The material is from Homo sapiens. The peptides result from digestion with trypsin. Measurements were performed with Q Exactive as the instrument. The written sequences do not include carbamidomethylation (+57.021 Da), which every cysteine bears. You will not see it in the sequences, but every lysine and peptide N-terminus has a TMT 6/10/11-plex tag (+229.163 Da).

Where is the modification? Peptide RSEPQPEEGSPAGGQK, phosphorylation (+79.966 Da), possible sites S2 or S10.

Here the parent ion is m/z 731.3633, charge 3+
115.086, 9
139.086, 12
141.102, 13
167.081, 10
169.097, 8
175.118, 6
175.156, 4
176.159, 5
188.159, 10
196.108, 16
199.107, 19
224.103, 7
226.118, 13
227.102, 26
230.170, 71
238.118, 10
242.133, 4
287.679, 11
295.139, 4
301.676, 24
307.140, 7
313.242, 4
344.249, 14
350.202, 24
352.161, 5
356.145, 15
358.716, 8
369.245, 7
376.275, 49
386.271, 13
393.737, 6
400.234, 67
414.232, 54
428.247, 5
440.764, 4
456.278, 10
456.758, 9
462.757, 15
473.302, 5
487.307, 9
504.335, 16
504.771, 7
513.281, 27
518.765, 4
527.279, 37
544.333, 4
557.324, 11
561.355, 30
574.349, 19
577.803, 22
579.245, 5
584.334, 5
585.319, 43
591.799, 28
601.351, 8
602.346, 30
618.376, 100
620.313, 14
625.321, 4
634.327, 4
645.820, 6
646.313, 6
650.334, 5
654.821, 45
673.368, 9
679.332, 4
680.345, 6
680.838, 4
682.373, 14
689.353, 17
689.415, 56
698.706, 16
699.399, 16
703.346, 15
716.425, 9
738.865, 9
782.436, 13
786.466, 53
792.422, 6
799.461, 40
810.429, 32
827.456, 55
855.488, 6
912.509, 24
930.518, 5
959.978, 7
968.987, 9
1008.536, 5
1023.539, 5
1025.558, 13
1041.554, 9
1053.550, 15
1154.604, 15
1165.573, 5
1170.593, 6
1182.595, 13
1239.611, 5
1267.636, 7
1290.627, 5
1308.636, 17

Ion evidence (b5 2+ at 414.232, b7 2+ at 527.279 and b5 at 827.456) fits S10, not S2. The modification is placed on S10, which gives RSEPQPEEGS[Phospho]PAGGQK.

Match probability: 99%
Fragment ions:
141.102 → int. PA-CO
169.097 → int. PA
199.107 → int. EP-CO
226.118 → int. PQ
227.102 → int. EP
230.170 → tag ion
301.676 → b3 2+
350.202 → b4 2+
356.145 → int. PEE
376.275 → y1
386.271 → b1
393.737 → y6 2+
414.232 → b5 2+
428.247 → y7-H3PO4 2+
456.278 → b2-NH3
456.758 → y8-H3PO4 2+
462.757 → b6 2+
473.302 → b2
487.307 → y2-NH3
504.335 → y2
518.765 → b7-NH3 2+
527.279 → b7 2+
544.333 → y3-NH3
561.355 → y3
574.349 → a3
584.334 → b3-H2O
585.319 → b3-NH3
591.799 → b8 2+
601.351 → y4-NH3
602.346 → b3
618.376 → y4
620.313 → b9 2+
634.327 → y11-H3PO4 2+
654.821 → b10-H3PO4 2+
682.373 → b4-NH3
689.415 → y5
698.706 → prec-H3PO4 3+
699.399 → b4
703.346 → b11-H3PO4 2+
738.865 → b12-H3PO4 2+
786.466 → y6
799.461 → a5
810.429 → b5-NH3
827.456 → b5
855.488 → y7-H3PO4
912.509 → y8-H3PO4
1025.558 → a7
1041.554 → y9-H3PO4
1053.550 → b7
1154.604 → a8
1165.573 → b8-NH3
1170.593 → y10-H3PO4
1182.595 → b8
1239.611 → b9
1267.636 → y11-H3PO4
1308.636 → b10-H3PO4